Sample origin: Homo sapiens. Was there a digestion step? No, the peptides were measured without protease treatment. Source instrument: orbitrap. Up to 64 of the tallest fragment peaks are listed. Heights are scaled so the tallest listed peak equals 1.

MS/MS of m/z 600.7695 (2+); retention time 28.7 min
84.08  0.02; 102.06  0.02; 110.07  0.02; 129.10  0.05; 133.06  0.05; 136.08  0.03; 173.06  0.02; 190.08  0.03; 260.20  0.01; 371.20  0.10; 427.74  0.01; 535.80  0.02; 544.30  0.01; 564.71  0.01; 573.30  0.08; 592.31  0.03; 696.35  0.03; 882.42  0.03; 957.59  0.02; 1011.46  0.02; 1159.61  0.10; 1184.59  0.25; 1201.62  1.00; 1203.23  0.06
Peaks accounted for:
y1	133.06
y2	190.08
b3	371.20
b6	696.35
b8	882.42
b9	1011.46
y2-NH3	173.06
immonium E	102.06
First choice: RVDPPMGEEGN (90%)
Modifications: none; Elemental formula: C48H77N15O19S; Theoretical neutral mass: 1199.5241 Da; Mass error: +0.3 ppm; Backbone bonds with an ion: 5 of 10; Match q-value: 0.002; From protein: La-related protein 1 (LARP1, Q6PKG0); Position in protein: 1025-1035; Order not fixed by the main ion series: R1-D3, P4-M6, G7-E8